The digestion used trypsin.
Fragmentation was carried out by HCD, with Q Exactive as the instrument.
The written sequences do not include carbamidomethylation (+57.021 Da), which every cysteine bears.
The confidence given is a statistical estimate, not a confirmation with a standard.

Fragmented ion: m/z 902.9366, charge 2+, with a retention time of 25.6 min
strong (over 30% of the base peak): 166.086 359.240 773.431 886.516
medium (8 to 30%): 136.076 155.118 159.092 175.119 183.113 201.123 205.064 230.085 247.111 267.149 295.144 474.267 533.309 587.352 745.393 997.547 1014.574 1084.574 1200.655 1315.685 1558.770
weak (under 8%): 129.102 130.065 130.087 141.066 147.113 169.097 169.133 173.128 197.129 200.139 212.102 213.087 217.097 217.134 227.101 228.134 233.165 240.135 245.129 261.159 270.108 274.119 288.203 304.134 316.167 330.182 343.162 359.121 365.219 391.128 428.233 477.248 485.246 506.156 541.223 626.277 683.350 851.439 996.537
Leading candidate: VM(ox)GGEDWQLWIDALR
ID confidence: very high
Mods: oxidation on M2; Calculated mass: 1803.8614 Da; Precursor error: -1.5 ppm; Explained intensity: 50%; Bond coverage: 12 of 14; Neutral mass: 1803.859 Da
Peak labels: {"175.119": "y1", "288.203": "y2", "359.240": "y3", "474.267": "y4", "587.352": "y5", "773.431": "y6", "886.516": "y7", "1014.574": "y8", "1200.655": "y9", "1315.685": "y10", "1558.770": "y13", "247.111": "b2", "304.134": "b3", "997.547": "y8-NH3", "183.113": "b2-CH4SO", "240.135": "b3-CH4SO", "541.223": "b6-CH4SO", "205.064": "int(M(ox)G)", "359.121": "int(GGED)", "391.128": "int(M(ox)GGE)", "428.233": "int(WQL)", "159.092": "imm W"}